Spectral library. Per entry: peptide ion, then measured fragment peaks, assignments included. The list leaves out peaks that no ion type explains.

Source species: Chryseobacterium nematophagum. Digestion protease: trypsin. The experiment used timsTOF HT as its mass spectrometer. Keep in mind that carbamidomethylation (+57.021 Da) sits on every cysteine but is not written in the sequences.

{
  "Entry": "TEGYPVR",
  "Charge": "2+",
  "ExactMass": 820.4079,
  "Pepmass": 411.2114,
  "Mz": [354.211, 371.239, 517.274, 534.301, 574.299, 591.326, 702.359, 720.369],
  "i": [49, 161, 16, 73, 16, 999, 56, 208],
  "ann": ["y3-NH3", "y3", "y4-NH3", "y4", "y5-NH3", "y5", "y6-H2O", "y6"]
}
Posterior probability: 99%

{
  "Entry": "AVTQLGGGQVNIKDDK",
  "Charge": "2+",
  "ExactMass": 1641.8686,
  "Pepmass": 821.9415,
  "Mz": [242.152, 262.138, 272.161, 329.183, 356.196, 377.166, 382.208, 400.220, 485.307, 495.294, 496.273, 505.262, 513.305, 537.283, 570.328, 618.346, 732.390, 777.421, 812.439, 831.461, 911.483, 959.515, 1016.532, 1073.565, 1112.563, 1130.580, 1138.619, 1243.668, 1371.727, 1455.760, 1472.777, 1571.845, 1642.878],
  "i": [13, 23, 26, 19, 12, 20, 20, 54, 33, 24, 14, 105, 54, 15, 15, 70, 111, 15, 12, 41, 23, 22, 29, 59, 27, 302, 28, 184, 91, 41, 368, 23, 999],
  "ann": ["int(QL)", "y2", "b3", "int(VTQ)", "int(QLGG)", "y3", "b4-H2O", "b4", "a5", "b5-H2O", "b5-NH3", "y4", "b5", "y10^2", "b6", "y5", "y6", "y15-H2O^2", "b9", "y7", "b10", "y8", "y9", "y10", "y11-H2O", "y11", "b12", "y12", "y13", "y14-NH3", "y14", "y15", "parent"]
}
Posterior probability: 99%